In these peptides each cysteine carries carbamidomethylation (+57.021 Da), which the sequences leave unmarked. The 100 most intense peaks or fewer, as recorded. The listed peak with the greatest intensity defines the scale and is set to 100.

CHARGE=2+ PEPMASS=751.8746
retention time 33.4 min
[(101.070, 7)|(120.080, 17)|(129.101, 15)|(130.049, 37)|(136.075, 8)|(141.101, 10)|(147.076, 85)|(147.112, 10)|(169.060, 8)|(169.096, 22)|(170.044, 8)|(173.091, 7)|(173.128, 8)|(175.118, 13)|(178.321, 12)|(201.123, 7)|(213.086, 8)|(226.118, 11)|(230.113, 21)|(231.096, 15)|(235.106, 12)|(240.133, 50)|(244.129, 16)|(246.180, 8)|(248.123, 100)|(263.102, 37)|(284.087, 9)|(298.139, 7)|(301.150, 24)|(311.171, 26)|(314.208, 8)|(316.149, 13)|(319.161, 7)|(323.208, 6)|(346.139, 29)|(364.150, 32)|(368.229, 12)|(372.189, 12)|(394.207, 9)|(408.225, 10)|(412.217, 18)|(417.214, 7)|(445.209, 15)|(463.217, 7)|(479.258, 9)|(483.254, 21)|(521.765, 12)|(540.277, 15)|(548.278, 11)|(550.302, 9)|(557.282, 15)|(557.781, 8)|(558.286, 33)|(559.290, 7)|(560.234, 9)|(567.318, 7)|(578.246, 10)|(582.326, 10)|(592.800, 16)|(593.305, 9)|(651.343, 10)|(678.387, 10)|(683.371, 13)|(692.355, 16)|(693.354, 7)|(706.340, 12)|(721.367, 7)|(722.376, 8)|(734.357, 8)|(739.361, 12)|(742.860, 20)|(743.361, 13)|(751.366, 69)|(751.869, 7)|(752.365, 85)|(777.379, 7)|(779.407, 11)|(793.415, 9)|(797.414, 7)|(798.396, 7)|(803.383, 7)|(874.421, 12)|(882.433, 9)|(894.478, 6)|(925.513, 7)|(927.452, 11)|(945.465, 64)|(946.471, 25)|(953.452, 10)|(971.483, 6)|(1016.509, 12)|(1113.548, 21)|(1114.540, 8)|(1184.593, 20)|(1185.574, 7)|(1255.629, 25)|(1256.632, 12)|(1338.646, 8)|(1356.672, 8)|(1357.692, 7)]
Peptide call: FDTVDKPAAPAAATQ (99%)
Mods: none; Theoretical neutral mass: 1501.7413 Da; Error: -4.4 ppm; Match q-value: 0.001; Precursor neutral mass: 1501.735 Da; Peptide ends: one end was not made by the enzyme; Order taken from the database: F1-D2
Ions assigned:
  101.070 Q immonium
  120.080 F immonium
  130.049 y1-NH3
  141.101 int(PA-CO)
  147.076 y1
  169.096 int(PA)
  173.091 int(AT)
  173.128 int(TV-CO)
  201.123 int(TV)
  230.113 y2-H2O
  231.096 y2-NH3
  235.106 a2
  240.133 int(PAA)
  244.129 int(DK)
  248.123 y2
  263.102 b2
  298.139 int(DTV-H2O)
  301.150 y3-H2O
  311.171 int(AAPA)
  316.149 int(DTV)
  319.161 y3
  346.139 b3-H2O
  364.150 b3
  368.229 int(KPAA)
  372.189 y4-H2O
  408.225 int(PAAPA)
  412.217 int(DKPA)
  445.209 b4-H2O
  463.217 b4
  479.258 int(PAAPAA)
  521.765 b10^2
  540.277 y6-H2O
  548.278 b11-H2O^2
  557.282 b11^2
  557.781 b11^2+i
  558.286 y6
  559.290 y6+i
  560.234 b5-H2O
  578.246 b5
  592.800 b12^2
  593.305 b12^2+i
  706.340 b6
  779.407 y9-H2O
  797.414 y9
  803.383 b7
  874.421 b8
  925.513 y10
  927.452 b9-H2O
  945.465 b9
  946.471 b9+i
  1113.548 b11
  1184.593 b12
  1255.629 b13
  1256.632 b13+i
  1356.672 b14

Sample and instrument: Organism(s): Methanococcus maripaludis. Sample conditions: material: Strep-Tactin affinity-purified protein complexes. enzyme=trypsin. Instrument for these spectra: Orbitrap Fusion Lumos.